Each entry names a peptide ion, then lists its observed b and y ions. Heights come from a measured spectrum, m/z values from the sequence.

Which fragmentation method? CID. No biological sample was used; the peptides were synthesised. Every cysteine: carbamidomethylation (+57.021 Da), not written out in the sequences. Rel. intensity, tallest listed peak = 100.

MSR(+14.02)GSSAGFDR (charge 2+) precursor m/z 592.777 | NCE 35
175.119: 21 <y(1)>
219.080: 1 <b(2)>
267.129: 1 <b(5)++>
290.146: 6 <y(2)>
370.172: 2 <y(7)++>
374.674: 2 <b(8)++>
389.197: 15 <b(3)>
437.214: 2 <y(3)>
446.218: 10 <b(4)>
448.208: 4 <b(9)++>
483.741: 13 <y(9)++>
494.236: 18 <y(4)>
505.722: 18 <b(10)++>
527.257: 14 <y(10)++>
533.250: 7 <b(5)>
565.273: 22 <y(5)>
620.282: 3 <b(6)>
652.305: 5 <y(6)>
691.319: 11 <b(7)>
739.337: 10 <y(7)>
748.341: 8 <b(8)>
796.358: 45 <y(8)>
895.409: 11 <b(9)>
966.475: 3 <y(9)>
1010.436: 100 <b(10)>

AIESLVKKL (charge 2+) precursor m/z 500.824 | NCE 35
185.128: 47 <b(2)>
244.184: 2 <y(4)++>
260.197: 38 <y(2)>
300.726: 2 <y(5)++>
314.171: 9 <b(3)>
344.242: 3 <y(6)++>
371.229: 16 <b(7)++>
388.292: 18 <y(3)>
401.203: 16 <b(4)>
408.763: 53 <y(7)++>
435.276: 100 <b(8)++>
465.305: 15 <y(8)++>
487.360: 36 <y(4)>
514.287: 12 <b(5)>
600.444: 12 <y(5)>
613.356: 23 <b(6)>
687.476: 52 <y(6)>
741.451: 16 <b(7)>
816.519: 92 <y(7)>
869.545: 19 <b(8)>

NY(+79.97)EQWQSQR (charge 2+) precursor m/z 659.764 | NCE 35
303.178: 12 <y(2)>
358.080: 61 <b(2)>
390.210: 100 <y(3)>
416.707: 2 <y(6)++>
481.228: 2 <y(7)++>
487.122: 37 <b(3)>
518.268: 87 <y(4)>
602.743: 20 <y(8)++>
615.181: 78 <b(4)>
704.347: 97 <y(5)>
801.260: 50 <b(5)>
832.406: 50 <y(6)>
929.319: 51 <b(6)>
961.449: 96 <y(7)>
1016.351: 7 <b(7)>
1144.410: 12 <b(8)>

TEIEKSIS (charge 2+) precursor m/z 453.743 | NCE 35
231.098: 58 <b(2)>
338.697: 4 <y(6)++>
344.182: 11 <b(3)>
401.221: 9 <b(7)++>
434.261: 5 <y(4)>
473.224: 3 <b(4)>
563.304: 25 <y(5)>
601.319: 2 <b(5)>
676.388: 100 <y(6)>
688.351: 5 <b(6)>
801.435: 24 <b(7)>

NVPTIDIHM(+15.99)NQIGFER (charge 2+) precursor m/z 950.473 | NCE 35
508.251: 5 <y(4)>
621.336: 3 <y(5)>
630.811: 2 <y(10)++>
688.325: 1 <y(11)++>
744.867: 2 <y(12)++>
749.394: 1 <y(6)>
753.414: 2 <b(7)>
843.917: 100 <y(14)++>
863.437: 5 <y(7)>
890.473: 3 <b(8)>
893.451: 2 <y(15)++>
1010.472: 6 <y(8)>
1037.508: 1 <b(9)>
1147.531: 11 <y(9)>
1260.615: 9 <y(10)>
1279.610: 1 <b(11)>
1375.642: 8 <y(11)>
1392.694: 3 <b(12)>
1686.827: 4 <y(14)>

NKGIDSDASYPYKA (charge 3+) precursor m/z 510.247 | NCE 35
191.110: 6 <y(3)++>
207.129: 3 <b(4)++>
218.150: 2 <y(2)>
239.637: 9 <y(4)++>
243.145: 10 <b(2)>
300.167: 2 <b(3)>
308.158: 4 <b(6)++>
321.168: 7 <y(5)++>
364.684: 4 <y(6)++>
365.672: 4 <b(7)++>
381.213: 3 <y(3)>
400.203: 5 <y(7)++>
401.190: 31 <b(8)++>
413.251: 5 <b(4)>
444.707: 17 <b(9)++>
457.716: 11 <y(8)++>
478.266: 67 <y(4)>
501.232: 100 <y(9)++>
526.238: 14 <b(10)++>
528.278: 4 <b(5)>
558.746: 4 <y(10)++>
574.765: 2 <b(11)++>
615.310: 4 <b(6)>
641.329: 14 <y(5)>
643.799: 3 <y(12)++>
656.296: 7 <b(12)++>
707.846: 2 <y(13)++>
720.344: 27 <b(13)++>
728.361: 9 <y(6)>
730.337: 5 <b(7)>
799.398: 2 <y(7)>
801.374: 14 <b(8)>
888.406: 4 <b(9)>
1051.469: 2 <b(10)>

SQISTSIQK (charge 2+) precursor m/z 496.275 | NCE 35
147.113: 1 <y(1)>
216.098: 66 <b(2)>
275.171: 3 <y(2)>
329.182: 28 <b(3)>
388.255: 3 <y(3)>
416.214: 5 <b(4)>
475.287: 9 <y(4)>
576.335: 10 <y(5)>
663.367: 75 <y(6)>
776.451: 100 <y(7)>
845.436: 4 <b(8)>

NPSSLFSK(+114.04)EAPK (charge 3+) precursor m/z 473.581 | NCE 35
147.113: 5 <y(1)>
212.103: 8 <b(2)>
244.166: 34 <y(2)>
299.135: 4 <b(3)>
315.203: 23 <y(3)>
343.695: 74 <y(5)++>
386.167: 10 <b(4)>
387.211: 81 <y(6)++>
444.245: 45 <y(4)>
460.745: 100 <y(7)++>
488.248: 3 <b(8)++>
499.251: 33 <b(5)>
517.287: 11 <y(8)++>
552.770: 8 <b(9)++>
560.803: 19 <y(9)++>
588.288: 25 <b(10)++>
604.320: 40 <y(10)++>
636.815: 11 <b(11)++>
646.320: 21 <b(6)>
652.846: 82 <y(11)++>
686.383: 16 <y(5)>
733.352: 51 <b(7)>
773.415: 8 <y(6)>
920.484: 11 <y(7)>

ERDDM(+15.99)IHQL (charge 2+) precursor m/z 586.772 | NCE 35
260.160: 9 <y(2)>
286.151: 2 <b(2)>
397.219: 15 <y(3)>
401.178: 5 <b(3)>
457.195: 30 <b(7)++>
510.303: 2 <y(4)>
516.205: 13 <b(4)>
521.225: 100 <b(8)++>
522.251: 39 <y(8)++>
657.339: 7 <y(5)>
663.240: 4 <b(5)>
772.366: 3 <y(6)>
776.324: 20 <b(6)>
887.393: 3 <y(7)>
913.383: 41 <b(7)>

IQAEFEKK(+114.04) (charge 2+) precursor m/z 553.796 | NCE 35
242.150: 31 <b(2)>
261.156: 3 <y(1)>
313.187: 9 <b(3)>
389.251: 11 <y(2)>
397.706: 2 <y(5)++>
423.721: 18 <b(7)++>
433.224: 3 <y(6)++>
442.230: 6 <b(4)>
497.254: 18 <y(7)++>
518.293: 23 <y(3)>
589.298: 4 <b(5)>
665.362: 22 <y(4)>
718.341: 9 <b(6)>
794.404: 19 <y(5)>
846.436: 14 <b(7)>
865.441: 100 <y(6)>
993.500: 2 <y(7)>

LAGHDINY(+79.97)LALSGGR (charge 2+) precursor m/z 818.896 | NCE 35
232.140: 2 <y(2)>
242.150: 1 <b(3)>
289.162: 9 <y(3)>
361.185: 3 <b(7)++>
376.194: 35 <y(4)>
379.209: 14 <b(4)>
458.718: 14 <y(8)++>
482.700: 3 <b(8)++>
489.278: 35 <y(5)>
494.236: 24 <b(5)>
515.740: 4 <y(9)++>
539.242: 14 <b(9)++>
560.315: 37 <y(6)>
572.282: 7 <y(10)++>
607.320: 26 <b(6)>
629.795: 8 <y(11)++>
631.302: 6 <b(11)++>
673.399: 37 <y(7)>
674.818: 5 <b(12)++>
698.324: 51 <y(12)++>
703.329: 8 <b(13)++>
721.363: 17 <b(7)>
726.835: 100 <y(13)++>
731.840: 53 <b(14)++>
762.354: 70 <y(14)++>
916.429: 22 <y(8)>
964.392: 28 <b(8)>
1030.472: 55 <y(9)>
1077.476: 25 <b(9)>
1143.556: 57 <y(10)>
1148.514: 39 <b(10)>
1258.583: 62 <y(11)>
1261.598: 42 <b(11)>
1348.630: 10 <b(12)>
1395.642: 3 <y(12)>
1405.651: 5 <b(13)>
1452.663: 5 <y(13)>
1462.673: 5 <b(14)>

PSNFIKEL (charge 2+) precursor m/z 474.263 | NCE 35
185.092: 20 <b(2)>
261.145: 11 <y(2)>
299.135: 13 <b(3)>
325.200: 2 <y(5)++>
344.195: 2 <b(6)++>
382.221: 3 <y(6)++>
389.239: 48 <y(3)>
408.716: 100 <b(7)++>
425.737: 2 <y(7)++>
446.203: 44 <b(4)>
502.324: 31 <y(4)>
559.287: 64 <b(5)>
649.392: 23 <y(5)>
687.382: 30 <b(6)>
763.435: 53 <y(6)>
816.425: 16 <b(7)>
850.467: 36 <y(7)>

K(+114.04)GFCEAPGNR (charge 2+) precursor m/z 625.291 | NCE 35
300.167: 5 <b(2)>
346.183: 4 <y(3)>
443.236: 100 <y(4)>
447.235: 16 <b(3)>
475.711: 1 <y(8)++>
514.273: 31 <y(5)>
607.266: 22 <b(4)>
643.316: 13 <y(6)>
736.308: 18 <b(5)>
803.346: 22 <y(7)>
807.345: 60 <b(6)>
904.398: 2 <b(7)>
950.415: 15 <y(8)>
1007.436: 13 <y(9)>
1075.463: 2 <b(9)>

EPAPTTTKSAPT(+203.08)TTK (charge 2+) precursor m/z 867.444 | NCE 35
298.140: 2 <b(3)>
349.208: 5 <y(3)>
541.280: 2 <b(11)++>
653.335: 14 <y(4)>
670.351: 1 <y(11)++>
718.878: 33 <y(12)++>
743.867: 2 <b(13)++>
750.388: 8 <y(5)>
754.396: 22 <y(13)++>
794.391: 3 <b(14)++>
802.923: 100 <y(14)++>
821.425: 7 <y(6)>
826.430: 2 <b(8)>
908.457: 12 <y(7)>
913.463: 1 <b(9)>
984.500: 5 <b(10)>
1036.552: 6 <y(8)>
1137.600: 4 <y(9)>
1238.647: 4 <y(10)>
1385.679: 4 <b(12)>
1436.748: 2 <y(12)>
1587.775: 2 <b(14)>